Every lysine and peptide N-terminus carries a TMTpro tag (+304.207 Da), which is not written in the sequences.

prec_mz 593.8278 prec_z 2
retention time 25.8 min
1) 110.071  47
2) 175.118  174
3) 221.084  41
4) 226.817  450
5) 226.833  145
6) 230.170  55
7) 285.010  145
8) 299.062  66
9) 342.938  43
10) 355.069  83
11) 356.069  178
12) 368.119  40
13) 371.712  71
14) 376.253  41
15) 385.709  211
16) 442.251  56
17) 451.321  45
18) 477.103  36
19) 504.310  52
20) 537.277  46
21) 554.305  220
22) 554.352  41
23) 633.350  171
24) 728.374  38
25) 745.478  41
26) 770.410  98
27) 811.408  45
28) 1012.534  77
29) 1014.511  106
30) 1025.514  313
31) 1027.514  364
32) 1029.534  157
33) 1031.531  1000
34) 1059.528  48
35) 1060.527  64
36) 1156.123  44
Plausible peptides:
1. AQEHLER (99%)
Mods: only the fixed ones | Elemental formula: C44[13C]7H84N14[15N]2O16 | Calculated monoisotopic mass: 1185.6427 Da | Precursor error: -1.4 ppm | Intensity explained: 26% | Cleavages seen: 6 of 6 | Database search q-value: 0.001
Assigned peaks:
m/z 554.305: y4
m/z 385.709: b4^2
m/z 175.118: y1
m/z 633.350: b3
m/z 770.410: b4
m/z 1012.534: b6
m/z 442.251: b5^2
m/z 504.310: b2
m/z 110.071: H immonium
m/z 537.277: y4-NH3
m/z 811.408: y6
m/z 376.253: b1

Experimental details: Protease used: trypsin. Source instrument: Orbitrap Fusion Lumos.